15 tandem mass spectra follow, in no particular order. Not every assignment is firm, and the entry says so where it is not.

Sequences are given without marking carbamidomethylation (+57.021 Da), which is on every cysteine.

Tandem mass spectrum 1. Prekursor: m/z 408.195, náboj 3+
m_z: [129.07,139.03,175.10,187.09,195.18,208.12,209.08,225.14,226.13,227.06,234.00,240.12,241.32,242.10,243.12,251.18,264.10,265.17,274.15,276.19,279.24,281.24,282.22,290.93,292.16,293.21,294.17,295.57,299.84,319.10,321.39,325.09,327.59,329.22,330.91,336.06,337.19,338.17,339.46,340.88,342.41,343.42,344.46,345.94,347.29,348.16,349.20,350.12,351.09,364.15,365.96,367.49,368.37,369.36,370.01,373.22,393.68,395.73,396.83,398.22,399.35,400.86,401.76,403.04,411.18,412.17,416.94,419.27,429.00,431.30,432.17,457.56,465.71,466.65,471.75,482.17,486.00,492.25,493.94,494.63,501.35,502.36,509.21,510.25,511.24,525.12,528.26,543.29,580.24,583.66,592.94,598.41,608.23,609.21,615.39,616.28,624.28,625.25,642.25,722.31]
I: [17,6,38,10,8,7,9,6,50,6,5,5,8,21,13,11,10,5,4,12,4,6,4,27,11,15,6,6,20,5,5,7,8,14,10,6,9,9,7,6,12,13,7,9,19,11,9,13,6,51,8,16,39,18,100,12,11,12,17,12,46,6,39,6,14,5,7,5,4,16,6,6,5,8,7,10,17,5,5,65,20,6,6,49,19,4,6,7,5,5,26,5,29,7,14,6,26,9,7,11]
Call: HGS(ph)FVNKPTR (probable); else HHKNRAHS(ph)R (outside chance)
Mods: phosphorylation on S3
Measured neutral mass: 1221.563 Da
Ions assigned (best match): 175.10 [y(1)], 195.18 [b(2)], 264.10 [b(3)-H3PO4], 276.19 [y(2)], 373.22 [y(3)], 411.18 [b(4)-H3PO4], 412.17 [b(4)-H3PO4 M+1], 431.30 [y(7)(2+)], 494.63 [y(9)-H3PO4(2+)], 501.35 [y(4)], 502.36 [y(4) M+1], 509.21 [b(4)], 510.25 [b(5)-H3PO4], 511.24 [b(5)-H3PO4 M+1], 608.23 [b(5)], 609.21 [b(5) M+1], 615.39 [y(5)], 616.28 [y(5) M+1], 624.28 [b(6)-H3PO4], 625.25 [b(6)-H3PO4 M+1], 722.31 [b(6)]

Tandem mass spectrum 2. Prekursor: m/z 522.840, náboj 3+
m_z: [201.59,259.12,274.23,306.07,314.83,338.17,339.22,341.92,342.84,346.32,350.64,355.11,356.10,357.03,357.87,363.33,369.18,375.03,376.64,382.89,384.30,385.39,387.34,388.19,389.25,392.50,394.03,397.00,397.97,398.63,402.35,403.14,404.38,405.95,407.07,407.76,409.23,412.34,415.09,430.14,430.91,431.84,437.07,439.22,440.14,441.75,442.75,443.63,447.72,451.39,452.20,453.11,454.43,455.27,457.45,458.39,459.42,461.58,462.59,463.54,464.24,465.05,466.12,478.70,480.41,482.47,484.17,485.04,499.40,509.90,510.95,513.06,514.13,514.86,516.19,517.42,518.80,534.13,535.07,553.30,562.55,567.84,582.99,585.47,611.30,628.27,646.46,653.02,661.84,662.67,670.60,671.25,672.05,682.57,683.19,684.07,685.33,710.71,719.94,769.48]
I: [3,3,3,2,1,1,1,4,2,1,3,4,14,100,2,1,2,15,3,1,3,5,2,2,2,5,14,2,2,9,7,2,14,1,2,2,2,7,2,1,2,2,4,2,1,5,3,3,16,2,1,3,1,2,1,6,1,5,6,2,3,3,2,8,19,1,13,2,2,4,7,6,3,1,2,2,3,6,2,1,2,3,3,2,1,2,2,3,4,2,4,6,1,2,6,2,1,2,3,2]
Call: M(ox)PGRS(ph)S(ph)TSSGS(ph)TR (outside chance); else M(ox)PGRSS(ph)TS(ph)SGS(ph)TR (outside chance); else M(ox)PGRSS(ph)T(ph)SSGS(ph)TR (outside chance); else M(ox)PGRS(ph)S(ph)TSSGST(ph)R (outside chance)
Measured neutral mass: 1565.498 Da
Ions assigned (best match): 398.63 [b(7)-H3PO4(2+)]

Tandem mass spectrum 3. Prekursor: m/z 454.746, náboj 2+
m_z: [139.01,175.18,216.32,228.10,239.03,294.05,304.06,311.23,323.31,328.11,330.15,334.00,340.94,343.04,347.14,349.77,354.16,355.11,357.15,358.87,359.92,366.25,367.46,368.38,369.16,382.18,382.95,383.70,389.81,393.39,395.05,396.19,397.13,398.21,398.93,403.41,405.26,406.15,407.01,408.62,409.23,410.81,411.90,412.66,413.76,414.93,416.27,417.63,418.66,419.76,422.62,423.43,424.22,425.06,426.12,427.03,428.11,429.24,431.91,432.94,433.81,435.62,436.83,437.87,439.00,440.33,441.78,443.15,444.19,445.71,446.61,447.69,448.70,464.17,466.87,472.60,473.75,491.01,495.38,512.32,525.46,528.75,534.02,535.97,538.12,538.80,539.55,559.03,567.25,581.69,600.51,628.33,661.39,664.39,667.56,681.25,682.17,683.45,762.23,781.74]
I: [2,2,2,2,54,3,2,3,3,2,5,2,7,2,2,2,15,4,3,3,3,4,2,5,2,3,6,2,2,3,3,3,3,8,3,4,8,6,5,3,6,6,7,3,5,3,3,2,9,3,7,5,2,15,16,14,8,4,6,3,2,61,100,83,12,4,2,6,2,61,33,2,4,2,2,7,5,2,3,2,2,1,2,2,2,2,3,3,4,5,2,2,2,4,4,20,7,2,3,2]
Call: AS(ph)VTILPK (uncertain)
Measured neutral mass: 907.477 Da
Ions assigned: 239.03 [b(2)], 357.15 [y(3)], 445.71 [precursor-H2O(2+)], 567.25 [b(6)-H3PO4], 664.39 [b(7)-H3PO4]

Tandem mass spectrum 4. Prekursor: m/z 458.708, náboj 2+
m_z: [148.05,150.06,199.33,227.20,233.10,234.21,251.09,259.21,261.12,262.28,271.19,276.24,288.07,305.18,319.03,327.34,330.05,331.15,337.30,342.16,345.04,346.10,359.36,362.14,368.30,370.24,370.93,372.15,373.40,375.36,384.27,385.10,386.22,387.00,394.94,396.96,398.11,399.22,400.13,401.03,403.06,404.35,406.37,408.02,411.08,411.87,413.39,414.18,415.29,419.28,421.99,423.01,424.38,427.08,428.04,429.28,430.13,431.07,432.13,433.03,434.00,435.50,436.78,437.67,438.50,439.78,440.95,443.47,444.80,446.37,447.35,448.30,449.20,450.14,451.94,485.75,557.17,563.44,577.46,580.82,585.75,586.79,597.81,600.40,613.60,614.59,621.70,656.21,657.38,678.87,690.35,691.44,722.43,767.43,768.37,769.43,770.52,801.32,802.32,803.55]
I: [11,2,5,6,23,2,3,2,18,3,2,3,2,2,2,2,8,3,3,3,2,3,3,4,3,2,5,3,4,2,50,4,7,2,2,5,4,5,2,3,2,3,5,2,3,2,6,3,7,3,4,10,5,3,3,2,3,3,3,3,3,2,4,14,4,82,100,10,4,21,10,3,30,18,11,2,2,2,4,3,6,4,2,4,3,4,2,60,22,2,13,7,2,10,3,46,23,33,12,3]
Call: M(ox)LSAS(ph)RR (probable); else M(ox)LS(ph)ASRR (outside chance)
Mods: oxidation on M1 and phosphorylation on S5
Measured neutral mass: 915.401 Da
Ions assigned (best match): 233.10 [a(2)], 261.12 [b(2)], 419.28 [b(4)], 656.21 [y(5)], 657.38 [y(5) M+1], 769.43 [y(6)], 770.52 [y(6) M+1]

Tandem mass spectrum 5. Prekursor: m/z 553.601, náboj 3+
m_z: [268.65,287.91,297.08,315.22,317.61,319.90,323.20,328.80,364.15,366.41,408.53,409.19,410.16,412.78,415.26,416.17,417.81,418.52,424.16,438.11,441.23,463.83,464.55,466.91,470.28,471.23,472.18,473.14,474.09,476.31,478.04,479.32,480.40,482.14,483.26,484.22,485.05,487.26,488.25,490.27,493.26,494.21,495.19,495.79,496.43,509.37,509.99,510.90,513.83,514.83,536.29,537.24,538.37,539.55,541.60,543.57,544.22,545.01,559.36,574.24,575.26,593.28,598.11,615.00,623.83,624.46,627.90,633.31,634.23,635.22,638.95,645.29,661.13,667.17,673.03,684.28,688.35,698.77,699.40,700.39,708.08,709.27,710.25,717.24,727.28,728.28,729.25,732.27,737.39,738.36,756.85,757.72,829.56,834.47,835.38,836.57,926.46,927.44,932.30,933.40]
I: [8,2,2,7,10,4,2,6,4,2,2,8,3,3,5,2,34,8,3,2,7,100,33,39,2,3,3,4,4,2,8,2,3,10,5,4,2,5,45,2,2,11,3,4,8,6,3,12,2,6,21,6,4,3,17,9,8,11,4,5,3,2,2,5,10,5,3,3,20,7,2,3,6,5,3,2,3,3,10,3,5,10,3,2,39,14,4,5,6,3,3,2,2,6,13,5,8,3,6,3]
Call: EREGSPAPPKQS(ph)PAK (secure)
Mods: phosphorylation on S12
Measured neutral mass: 1657.781 Da
Ions assigned: 315.22 [y(3)], 417.81 [y(8)-H3PO4(2+) or y(7)(2+)], 466.91 [y(8)(2+)], 472.18 [b(4)], 482.14 [y(4)], 510.90 [y(14)(3+)], 623.83 [b(12)-H3PO4(2+)], 709.27 [b(7)-H2O], 710.25 [b(7)-H2O M+1], 727.28 [b(7)], 728.28 [b(7) M+1], 835.38 [y(7)], 836.57 [y(7) M+1]

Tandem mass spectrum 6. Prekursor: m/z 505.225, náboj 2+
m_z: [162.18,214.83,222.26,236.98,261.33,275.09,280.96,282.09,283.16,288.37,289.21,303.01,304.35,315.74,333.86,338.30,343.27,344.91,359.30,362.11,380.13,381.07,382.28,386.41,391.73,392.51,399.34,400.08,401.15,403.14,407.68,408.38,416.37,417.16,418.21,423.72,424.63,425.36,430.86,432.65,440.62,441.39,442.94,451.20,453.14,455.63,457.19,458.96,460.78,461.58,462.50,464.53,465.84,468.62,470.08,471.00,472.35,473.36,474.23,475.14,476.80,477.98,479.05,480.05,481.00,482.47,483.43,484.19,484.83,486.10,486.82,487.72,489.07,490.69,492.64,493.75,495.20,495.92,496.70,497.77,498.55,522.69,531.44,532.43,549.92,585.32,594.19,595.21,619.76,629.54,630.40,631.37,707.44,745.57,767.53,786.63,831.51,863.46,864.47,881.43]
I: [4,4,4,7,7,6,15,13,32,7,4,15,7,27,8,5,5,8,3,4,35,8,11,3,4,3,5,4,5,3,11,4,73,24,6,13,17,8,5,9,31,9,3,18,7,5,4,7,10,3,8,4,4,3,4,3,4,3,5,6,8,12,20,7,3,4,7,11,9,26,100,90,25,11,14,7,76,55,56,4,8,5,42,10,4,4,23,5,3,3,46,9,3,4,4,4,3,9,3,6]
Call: unidentified
Measured neutral mass: 1008.435 Da

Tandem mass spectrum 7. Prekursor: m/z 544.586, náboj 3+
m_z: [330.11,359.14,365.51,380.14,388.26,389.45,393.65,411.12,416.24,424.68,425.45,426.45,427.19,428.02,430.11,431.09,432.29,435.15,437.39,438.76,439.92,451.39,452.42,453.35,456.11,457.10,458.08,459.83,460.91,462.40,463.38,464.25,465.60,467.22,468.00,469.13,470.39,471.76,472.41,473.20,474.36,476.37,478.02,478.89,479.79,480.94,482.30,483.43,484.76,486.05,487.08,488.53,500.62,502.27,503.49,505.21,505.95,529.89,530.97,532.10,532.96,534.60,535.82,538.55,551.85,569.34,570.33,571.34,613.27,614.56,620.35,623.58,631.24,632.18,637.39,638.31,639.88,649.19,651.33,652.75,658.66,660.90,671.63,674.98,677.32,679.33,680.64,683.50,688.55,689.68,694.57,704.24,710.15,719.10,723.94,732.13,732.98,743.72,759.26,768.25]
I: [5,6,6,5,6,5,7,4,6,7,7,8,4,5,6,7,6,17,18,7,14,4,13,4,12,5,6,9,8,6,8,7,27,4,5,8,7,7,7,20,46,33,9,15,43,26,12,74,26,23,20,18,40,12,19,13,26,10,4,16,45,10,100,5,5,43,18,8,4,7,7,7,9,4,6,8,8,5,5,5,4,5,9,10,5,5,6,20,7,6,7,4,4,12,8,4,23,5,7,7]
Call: PASHTHQHS(ph)PISPR (secure)
Mods: phosphorylation on S9
Measured neutral mass: 1630.736 Da
Ions assigned: 437.39 [y(7)(2+)], 452.42 [y(8)-H3PO4(2+)], 483.43 [b(9)-H3PO4(2+)], 532.10 [b(9)(2+) or b(10)-H3PO4(2+)], 569.34 [y(5)], 570.33 [y(5) M+1], 631.24 [b(6)], 632.18 [b(6) M+1], 683.50 [y(12)-H3PO4(2+)]

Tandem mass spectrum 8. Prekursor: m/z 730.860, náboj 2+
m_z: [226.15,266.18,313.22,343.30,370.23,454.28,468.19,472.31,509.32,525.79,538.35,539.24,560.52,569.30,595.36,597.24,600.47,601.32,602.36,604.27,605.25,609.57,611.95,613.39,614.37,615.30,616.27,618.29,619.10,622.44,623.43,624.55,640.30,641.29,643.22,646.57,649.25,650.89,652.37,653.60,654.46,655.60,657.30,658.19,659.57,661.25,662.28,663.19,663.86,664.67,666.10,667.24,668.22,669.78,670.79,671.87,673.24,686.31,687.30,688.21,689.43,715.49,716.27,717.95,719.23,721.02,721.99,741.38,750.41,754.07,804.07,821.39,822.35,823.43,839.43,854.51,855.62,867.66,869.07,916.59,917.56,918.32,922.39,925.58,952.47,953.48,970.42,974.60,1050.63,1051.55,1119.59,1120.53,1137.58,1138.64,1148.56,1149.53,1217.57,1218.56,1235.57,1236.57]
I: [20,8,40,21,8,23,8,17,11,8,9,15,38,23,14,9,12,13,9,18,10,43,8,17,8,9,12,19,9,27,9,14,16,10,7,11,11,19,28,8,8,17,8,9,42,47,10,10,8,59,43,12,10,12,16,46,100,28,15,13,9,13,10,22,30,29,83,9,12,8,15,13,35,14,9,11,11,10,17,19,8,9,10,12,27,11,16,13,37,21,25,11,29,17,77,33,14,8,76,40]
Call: PQSPVIQATAGS(ph)PK (secure)
Mods: phosphorylation on S12
Measured neutral mass: 1459.705 Da
Ions assigned: 226.15 [b(2)], 313.22 [b(3)], 370.23 [y(4)-H3PO4], 468.19 [y(4)], 509.32 [b(5)], 539.24 [y(5)], 613.39 [y(7)-H3PO4], 614.37 [y(7)-H3PO4 M+1], 618.29 [y(12)(2+)], 622.44 [b(6)], 623.43 [b(6) M+1], 640.30 [y(6)], 721.99 [precursor-H2O(2+)], 741.38 [y(8)-H3PO4], 750.41 [b(7)], 821.39 [b(8) or y(8)-H2O], 822.35 [y(8)-NH3], 823.43 [y(8)-NH3 M+1], 839.43 [y(8)], 854.51 [y(9)-H3PO4], 952.47 [y(9)], 953.48 [y(9) M+1], 1050.63 [b(11) or y(11)-H3PO4], 1051.55 [y(10)], 1119.59 [b(12)-H3PO4], 1120.53 [b(12)-H3PO4 M+1], 1137.58 [y(12)-H3PO4], 1138.64 [y(12)-H3PO4 M+1], 1148.56 [y(11)], 1149.53 [y(11) M+1], 1217.57 [b(12)], 1218.56 [b(12) M+1], 1235.57 [y(12)], 1236.57 [y(12) M+1]

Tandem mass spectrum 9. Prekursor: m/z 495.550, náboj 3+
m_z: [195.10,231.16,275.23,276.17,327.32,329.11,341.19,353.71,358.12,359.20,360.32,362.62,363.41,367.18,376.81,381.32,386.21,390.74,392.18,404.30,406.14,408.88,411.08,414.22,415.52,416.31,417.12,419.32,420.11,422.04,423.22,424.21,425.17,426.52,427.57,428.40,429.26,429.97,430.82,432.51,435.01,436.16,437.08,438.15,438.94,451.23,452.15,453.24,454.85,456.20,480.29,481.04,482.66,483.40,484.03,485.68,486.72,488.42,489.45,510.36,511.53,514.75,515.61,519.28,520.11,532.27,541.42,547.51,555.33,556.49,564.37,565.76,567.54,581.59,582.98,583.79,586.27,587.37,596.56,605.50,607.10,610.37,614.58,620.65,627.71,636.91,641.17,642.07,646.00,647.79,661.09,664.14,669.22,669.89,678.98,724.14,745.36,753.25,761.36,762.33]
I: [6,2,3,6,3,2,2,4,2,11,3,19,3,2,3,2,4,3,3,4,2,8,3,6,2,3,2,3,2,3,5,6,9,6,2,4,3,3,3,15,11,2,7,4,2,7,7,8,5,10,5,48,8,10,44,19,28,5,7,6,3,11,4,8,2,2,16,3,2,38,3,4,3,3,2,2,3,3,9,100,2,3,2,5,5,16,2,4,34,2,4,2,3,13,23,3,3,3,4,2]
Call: QS(ph)RPAFS(ph)FEKK (secure)
Mods: phosphorylation on S2 and phosphorylation on S7
Measured neutral mass: 1483.628 Da
Ions assigned: 404.30 [y(3)], 453.24 [y(10)(3+)], 541.42 [b(8)(2+)], 556.49 [b(9)-H3PO4(2+)], 605.50 [b(9)(2+)], 669.89 [b(10)(2+) or y(10)-H2O(2+)], 678.98 [y(10)(2+)]

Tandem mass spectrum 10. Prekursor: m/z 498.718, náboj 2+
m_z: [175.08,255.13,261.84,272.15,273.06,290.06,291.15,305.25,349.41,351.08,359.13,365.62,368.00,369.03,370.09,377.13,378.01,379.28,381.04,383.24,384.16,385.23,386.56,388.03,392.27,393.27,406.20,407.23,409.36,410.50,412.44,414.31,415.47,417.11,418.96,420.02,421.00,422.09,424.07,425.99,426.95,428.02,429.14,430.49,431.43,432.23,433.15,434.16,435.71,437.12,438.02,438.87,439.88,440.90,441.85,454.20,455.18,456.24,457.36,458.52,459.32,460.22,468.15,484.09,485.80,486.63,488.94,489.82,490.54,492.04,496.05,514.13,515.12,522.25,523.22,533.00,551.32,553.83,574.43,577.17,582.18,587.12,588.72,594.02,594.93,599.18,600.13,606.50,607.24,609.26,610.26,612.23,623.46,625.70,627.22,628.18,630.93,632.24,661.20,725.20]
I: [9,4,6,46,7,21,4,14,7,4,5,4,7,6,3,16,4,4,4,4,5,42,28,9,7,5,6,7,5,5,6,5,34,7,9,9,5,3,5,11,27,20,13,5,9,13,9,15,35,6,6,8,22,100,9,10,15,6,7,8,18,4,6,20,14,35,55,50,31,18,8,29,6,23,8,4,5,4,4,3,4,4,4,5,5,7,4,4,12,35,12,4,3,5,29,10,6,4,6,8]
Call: S(ph)GYSHLPR (probable)
Mods: phosphorylation on S1
Measured neutral mass: 995.421 Da
Ions assigned: 175.08 [y(1)], 272.15 [y(2)], 290.06 [b(3)-H3PO4], 305.25 [y(5)(2+)], 377.13 [b(4)-H3PO4], 378.01 [b(4)-H3PO4 M+1], 385.23 [y(3)], 388.03 [b(3)], 415.47 [y(7)(2+)], 490.54 [precursor-NH3(2+)], 514.13 [b(5)-H3PO4], 515.12 [b(5)-H3PO4 M+1], 522.25 [y(4)], 523.22 [y(4) M+1], 609.26 [y(5)], 610.26 [y(5) M+1], 612.23 [b(5)], 627.22 [b(6)-H3PO4], 628.18 [b(6)-H3PO4 M+1], 725.20 [b(6)]

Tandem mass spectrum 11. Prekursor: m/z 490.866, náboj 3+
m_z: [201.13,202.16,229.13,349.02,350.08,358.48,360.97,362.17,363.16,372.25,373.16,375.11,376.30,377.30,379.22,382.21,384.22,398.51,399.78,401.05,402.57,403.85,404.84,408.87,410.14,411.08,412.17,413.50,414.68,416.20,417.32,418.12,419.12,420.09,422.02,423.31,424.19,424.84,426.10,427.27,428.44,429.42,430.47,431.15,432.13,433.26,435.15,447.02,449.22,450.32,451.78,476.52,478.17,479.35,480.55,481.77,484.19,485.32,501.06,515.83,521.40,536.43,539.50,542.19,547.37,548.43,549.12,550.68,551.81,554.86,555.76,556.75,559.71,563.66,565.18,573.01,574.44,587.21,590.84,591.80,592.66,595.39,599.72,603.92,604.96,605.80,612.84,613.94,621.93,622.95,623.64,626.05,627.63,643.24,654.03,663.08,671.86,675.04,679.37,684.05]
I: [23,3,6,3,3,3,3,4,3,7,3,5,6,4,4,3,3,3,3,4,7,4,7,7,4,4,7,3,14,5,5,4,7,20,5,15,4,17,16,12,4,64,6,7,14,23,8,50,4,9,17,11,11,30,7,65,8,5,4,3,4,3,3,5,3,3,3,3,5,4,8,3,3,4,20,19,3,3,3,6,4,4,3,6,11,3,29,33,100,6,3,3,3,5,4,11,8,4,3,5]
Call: EAMELDNAAPS(ph)DK (uncertain); else PEKAEEDS(ph)EEAR picked at isotope +1 (outside chance)
Measured neutral mass: 1469.576 Da
Ions assigned (best match): 201.13 [b(2)], 613.94 [b(12)-H3PO4(2+)]

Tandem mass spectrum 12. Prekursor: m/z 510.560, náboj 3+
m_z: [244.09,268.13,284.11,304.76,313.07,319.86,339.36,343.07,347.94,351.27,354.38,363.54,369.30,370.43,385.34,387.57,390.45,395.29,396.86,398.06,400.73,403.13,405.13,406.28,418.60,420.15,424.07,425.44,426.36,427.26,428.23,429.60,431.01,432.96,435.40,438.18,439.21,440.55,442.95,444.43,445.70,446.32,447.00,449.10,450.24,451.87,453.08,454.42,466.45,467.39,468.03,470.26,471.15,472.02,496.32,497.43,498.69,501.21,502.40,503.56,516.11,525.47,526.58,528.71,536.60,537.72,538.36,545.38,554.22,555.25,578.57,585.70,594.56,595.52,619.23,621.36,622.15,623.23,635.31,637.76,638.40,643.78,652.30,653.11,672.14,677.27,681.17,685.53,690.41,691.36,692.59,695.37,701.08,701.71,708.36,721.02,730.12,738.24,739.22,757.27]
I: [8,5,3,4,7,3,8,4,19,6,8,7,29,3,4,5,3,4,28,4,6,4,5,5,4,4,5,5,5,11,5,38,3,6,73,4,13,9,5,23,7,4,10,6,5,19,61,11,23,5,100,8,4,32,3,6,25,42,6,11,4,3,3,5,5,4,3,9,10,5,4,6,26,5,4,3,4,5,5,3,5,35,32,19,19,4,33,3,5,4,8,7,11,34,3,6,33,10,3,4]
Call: EIT(ph)VTLGAHDVS(ph)K (favoured); else EITVT(ph)LGAHDVS(ph)K (outside chance)
Measured neutral mass: 1528.658 Da
Ions assigned (best match): 554.22 [y(10)(2+)], 643.78 [b(12)-H3PO4(2+) or y(11)(2+)], 692.59 [b(12)(2+) or y(12)-NH3(2+)], 701.08 [y(12)(2+)]

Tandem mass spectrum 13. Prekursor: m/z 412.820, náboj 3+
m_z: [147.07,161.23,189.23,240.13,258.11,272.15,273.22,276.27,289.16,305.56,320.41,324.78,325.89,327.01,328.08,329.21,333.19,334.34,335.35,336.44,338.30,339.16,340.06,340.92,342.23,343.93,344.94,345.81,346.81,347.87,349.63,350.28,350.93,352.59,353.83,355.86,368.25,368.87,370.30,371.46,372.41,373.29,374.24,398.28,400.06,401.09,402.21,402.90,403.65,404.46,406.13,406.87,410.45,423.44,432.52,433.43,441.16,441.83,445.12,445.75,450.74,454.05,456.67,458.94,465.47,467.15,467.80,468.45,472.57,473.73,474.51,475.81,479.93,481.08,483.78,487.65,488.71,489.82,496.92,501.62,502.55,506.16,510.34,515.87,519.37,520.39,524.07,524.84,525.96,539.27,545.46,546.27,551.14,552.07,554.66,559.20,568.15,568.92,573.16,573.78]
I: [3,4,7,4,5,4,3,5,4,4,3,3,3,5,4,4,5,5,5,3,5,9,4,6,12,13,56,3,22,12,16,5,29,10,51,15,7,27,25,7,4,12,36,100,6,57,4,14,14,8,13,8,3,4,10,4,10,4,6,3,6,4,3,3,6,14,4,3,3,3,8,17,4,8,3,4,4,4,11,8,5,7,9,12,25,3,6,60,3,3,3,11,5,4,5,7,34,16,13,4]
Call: TRLT(ph)Y(ph)NT(ph)K (probable); else T(ph)RLTY(ph)NT(ph)K (outside chance)
Mods: phosphorylation on T4, phosphorylation on Y5 and phosphorylation on T7
Measured neutral mass: 1235.438 Da
Ions assigned (best match): 147.07 [y(1)], 258.11 [b(2)], 398.28 [b(5)(2+)], 406.13 [b(6)-H3PO4(2+)], 496.92 [b(7)-H3PO4(2+)], 519.37 [y(7)-H3PO4(2+)], 568.15 [y(7)(2+)]

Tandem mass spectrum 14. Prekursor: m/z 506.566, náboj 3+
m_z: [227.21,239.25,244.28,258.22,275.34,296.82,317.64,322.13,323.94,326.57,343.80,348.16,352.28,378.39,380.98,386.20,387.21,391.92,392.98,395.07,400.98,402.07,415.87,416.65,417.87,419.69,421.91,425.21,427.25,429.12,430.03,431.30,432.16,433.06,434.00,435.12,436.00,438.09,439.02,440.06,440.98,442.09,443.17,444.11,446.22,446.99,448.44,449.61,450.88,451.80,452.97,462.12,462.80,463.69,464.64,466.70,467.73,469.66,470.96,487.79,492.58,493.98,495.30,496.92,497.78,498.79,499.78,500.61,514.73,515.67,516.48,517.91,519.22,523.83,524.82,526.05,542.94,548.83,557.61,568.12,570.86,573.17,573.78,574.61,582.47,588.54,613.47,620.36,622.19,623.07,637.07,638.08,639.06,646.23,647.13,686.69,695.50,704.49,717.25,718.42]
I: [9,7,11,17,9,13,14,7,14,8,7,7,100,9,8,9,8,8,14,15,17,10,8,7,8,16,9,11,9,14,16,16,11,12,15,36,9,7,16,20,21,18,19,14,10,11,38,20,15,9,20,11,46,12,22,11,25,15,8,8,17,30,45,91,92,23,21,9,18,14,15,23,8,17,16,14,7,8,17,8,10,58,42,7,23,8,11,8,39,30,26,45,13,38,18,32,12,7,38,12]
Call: LEEVTNELS(ph)TFR (uncertain); else LEEVT(ph)NELSTFR (outside chance); else LEEVTNELST(ph)FR (outside chance)
Measured neutral mass: 1516.676 Da
Ions assigned (best match): 322.13 [y(2)], 343.80 [b(6)(2+)], 352.28 [y(5)(2+)], 573.78 [y(9)(2+)], 638.08 [y(10)(2+)]

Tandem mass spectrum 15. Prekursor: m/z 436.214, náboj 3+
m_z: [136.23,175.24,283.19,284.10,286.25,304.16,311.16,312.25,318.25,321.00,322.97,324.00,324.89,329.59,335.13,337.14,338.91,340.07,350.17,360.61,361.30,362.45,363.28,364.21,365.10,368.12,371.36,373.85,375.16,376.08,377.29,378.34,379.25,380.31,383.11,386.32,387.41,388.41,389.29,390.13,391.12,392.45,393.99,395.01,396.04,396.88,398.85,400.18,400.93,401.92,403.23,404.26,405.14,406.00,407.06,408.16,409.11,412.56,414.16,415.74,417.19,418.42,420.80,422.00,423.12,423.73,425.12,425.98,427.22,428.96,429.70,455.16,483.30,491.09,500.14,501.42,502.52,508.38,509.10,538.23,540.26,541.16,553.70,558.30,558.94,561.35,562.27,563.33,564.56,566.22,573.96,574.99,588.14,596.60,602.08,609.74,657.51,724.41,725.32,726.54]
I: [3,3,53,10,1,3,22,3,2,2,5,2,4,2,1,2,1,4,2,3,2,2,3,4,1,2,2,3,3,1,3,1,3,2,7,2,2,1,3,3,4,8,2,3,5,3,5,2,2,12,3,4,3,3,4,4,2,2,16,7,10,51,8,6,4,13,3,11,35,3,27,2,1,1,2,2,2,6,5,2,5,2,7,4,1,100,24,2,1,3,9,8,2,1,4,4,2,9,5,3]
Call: S(ph)GNTARSPIAPR (outside chance); else SGNTARS(ph)PIAPR (outside chance)
Measured neutral mass: 1305.620 Da
Ions assigned (best match): 175.24 [y(1)], 311.16 [a(3)], 377.29 [b(8)-H3PO4(2+)], 417.19 [b(8)-H2O(2+)], 425.98 [b(8)(2+) or y(8)-NH3(2+)], 561.35 [y(11)-H2O(2+)]

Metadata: Sample: Mus musculus. Reduction/alkylation, Lys-C and trypsin digestion, C18 desalting, TiO2 phosphopeptide enrichment, LC-MS/MS on LTQ Orbitrap Elite. The peptides were measured on LTQ Orbitrap Elite. Low-resolution MS/MS; allow 0.5 m/z on fragment masses.